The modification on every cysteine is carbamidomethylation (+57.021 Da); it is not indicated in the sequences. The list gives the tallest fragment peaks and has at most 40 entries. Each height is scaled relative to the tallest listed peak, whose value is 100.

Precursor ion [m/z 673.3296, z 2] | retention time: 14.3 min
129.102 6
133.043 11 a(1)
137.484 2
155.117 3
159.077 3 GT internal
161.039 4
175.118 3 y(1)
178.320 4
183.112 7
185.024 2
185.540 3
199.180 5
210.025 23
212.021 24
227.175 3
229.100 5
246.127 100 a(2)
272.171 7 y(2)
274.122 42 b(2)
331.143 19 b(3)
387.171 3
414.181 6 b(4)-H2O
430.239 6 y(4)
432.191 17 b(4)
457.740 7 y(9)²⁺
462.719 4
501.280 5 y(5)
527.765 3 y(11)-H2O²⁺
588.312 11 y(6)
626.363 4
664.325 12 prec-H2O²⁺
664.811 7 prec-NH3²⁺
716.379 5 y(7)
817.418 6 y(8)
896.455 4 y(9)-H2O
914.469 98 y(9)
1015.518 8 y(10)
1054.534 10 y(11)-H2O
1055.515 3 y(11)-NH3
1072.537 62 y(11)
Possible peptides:
  CIGTPTQSAGTPR, probability 0.99
Calculated monoisotopic mass: 1344.6456 Da
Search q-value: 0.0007
Neutral mass: 1344.645 Da

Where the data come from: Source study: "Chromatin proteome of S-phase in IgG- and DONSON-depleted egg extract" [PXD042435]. The sample was prepared from Xenopus laevis. Recorded for this sample: material: egg extract replicating chromatin; fraction: band 09. Digested with trypsin. Which instrument? Orbitrap Fusion Lumos.